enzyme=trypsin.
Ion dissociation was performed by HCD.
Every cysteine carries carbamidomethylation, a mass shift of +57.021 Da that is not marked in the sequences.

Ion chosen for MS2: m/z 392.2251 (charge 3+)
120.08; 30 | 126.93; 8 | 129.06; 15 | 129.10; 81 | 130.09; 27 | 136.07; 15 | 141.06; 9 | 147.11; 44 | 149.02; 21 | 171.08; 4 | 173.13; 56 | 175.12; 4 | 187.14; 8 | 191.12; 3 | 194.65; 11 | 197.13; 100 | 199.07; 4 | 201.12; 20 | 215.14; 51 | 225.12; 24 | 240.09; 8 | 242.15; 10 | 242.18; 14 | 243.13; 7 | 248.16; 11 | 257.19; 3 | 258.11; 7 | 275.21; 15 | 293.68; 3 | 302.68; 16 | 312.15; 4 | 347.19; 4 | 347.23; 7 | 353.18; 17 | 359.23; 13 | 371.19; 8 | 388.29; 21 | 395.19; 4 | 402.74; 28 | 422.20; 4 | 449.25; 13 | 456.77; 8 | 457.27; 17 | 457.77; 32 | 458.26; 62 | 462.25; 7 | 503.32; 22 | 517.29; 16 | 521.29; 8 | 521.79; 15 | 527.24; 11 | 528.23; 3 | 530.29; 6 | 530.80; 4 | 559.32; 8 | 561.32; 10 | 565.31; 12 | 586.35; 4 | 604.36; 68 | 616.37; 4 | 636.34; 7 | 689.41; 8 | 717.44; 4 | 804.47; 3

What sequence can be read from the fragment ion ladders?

Precursor at m/z 392.2251 and 3+, hence neutral mass 1173.653 Da.

y ions in order from the C-terminus, measured from water plus a proton (19.018):
y1 147.11: +128.09 = K
y2 275.21: +128.10 = K
y3 388.29: +113.08 = L/I
y4 503.32: +115.03 = D
y5 604.36: +101.04 = T
y6 717.44: +113.08 = L/I
y7 804.47: +87.03 = S
From the last y ion up to MH+: 370.19 = residues not identified by this step

From a start of one proton (1.007), the b ions read from the N-terminal end:
b2 243.13: +242.12 = possibly E + L/I, or K + N
b3 371.19: +128.06 = Q

Partial sequence: [gap 242.12]QSLTDLKK. Leu and Ile weigh the same, so both are written L.

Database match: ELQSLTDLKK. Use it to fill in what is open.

- EL: calculated 242.127, observed 242.12
Total: 1173.661 Da calculated, 1173.653 Da from the precursor.

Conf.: 90%
Matched peaks: [(147.11, "y1+"), (275.21, "y2+"), (388.29, "y3+"), (194.65, "y3++"), (503.32, "y4+"), (604.36, "y5+"), (302.68, "y5++"), (717.44, "y6+"), (359.23, "y6++"), (804.47, "y7+"), (402.74, "y7++"), (243.13, "b2+"), (371.19, "b3+"), (129.10, "y1-H2O+"), (130.09, "y1-NH3+"), (257.19, "y2-H2O+"), (586.35, "y5-H2O+"), (293.68, "y5-H2O++"), (457.77, "y8-H2O++"), (458.26, "y8-NH3++"), (225.12, "b2-H2O+"), (353.18, "b3-H2O+"), (215.14, "a2+"), (173.13, "internal-SL-CO"), (201.12, "internal-SL"), (242.15, "internal-LQ"), (242.18, "internal-LK")]